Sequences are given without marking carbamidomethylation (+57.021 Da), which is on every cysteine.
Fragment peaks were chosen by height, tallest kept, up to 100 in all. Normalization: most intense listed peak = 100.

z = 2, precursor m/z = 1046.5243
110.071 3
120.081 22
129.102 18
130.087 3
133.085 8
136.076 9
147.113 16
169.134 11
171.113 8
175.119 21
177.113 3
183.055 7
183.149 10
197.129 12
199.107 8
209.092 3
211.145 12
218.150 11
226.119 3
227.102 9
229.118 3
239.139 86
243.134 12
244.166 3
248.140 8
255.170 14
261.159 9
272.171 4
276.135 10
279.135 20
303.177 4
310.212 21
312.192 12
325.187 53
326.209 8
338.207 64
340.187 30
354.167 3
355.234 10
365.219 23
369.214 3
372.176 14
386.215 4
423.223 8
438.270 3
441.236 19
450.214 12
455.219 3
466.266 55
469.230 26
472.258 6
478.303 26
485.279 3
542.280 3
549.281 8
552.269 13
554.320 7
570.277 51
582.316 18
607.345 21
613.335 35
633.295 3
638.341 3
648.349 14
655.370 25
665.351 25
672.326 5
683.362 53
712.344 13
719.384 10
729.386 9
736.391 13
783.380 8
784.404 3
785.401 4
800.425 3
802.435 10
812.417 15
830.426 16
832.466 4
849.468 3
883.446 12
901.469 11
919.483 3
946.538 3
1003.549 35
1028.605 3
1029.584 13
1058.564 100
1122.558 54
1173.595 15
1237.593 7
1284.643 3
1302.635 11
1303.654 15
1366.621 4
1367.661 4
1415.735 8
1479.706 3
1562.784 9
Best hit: [Formyl]-LPVQFIEDPELAYVM[Oxidation]QR (prob. 0.90)
Theoretical neutral mass: 2091.0347 Da
Precursor mass error: -0.3 ppm
Measured neutral mass: 2091.034 Da
Peak labels: [(120.081, "immonium F"), (136.076, "immonium Y"), (175.119, "y1"), (211.145, "a2"), (239.139, "b2"), (303.177, "y2"), (310.212, "a3"), (325.187, "internal PVQ"), (338.207, "b3"), (340.187, "internal PEL"), (386.215, "y3-CH4SO"), (438.270, "a4"), (450.214, "y3"), (466.266, "b4"), (472.258, "internal PVQF"), (549.281, "y4"), (613.335, "b5"), (648.349, "y5-CH4SO"), (712.344, "y5"), (719.384, "y6-CH4SO"), (783.380, "y6"), (832.466, "y7-CH4SO"), (1058.564, "y9-CH4SO"), (1122.558, "y9"), (1173.595, "y10-CH4SO"), (1237.593, "y10"), (1302.635, "y11-CH4SO"), (1366.621, "y11"), (1479.706, "y12"), (1562.784, "y13-CH4SO")]

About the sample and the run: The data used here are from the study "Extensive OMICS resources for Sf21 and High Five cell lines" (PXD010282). The study's record names Spodoptera frugiperda and Trichoplusia ni. Sample conditions: strain: Sf21; material: cells; extract: tryptic peptides, high pH reversed-phase prefractionated; method: MaxQuant Andromeda peak list, HCD FTMS. Protease for the digest: trypsin. Multiply charged fragments may be listed at their singly charged m/z, since the data were charge-deconvoluted.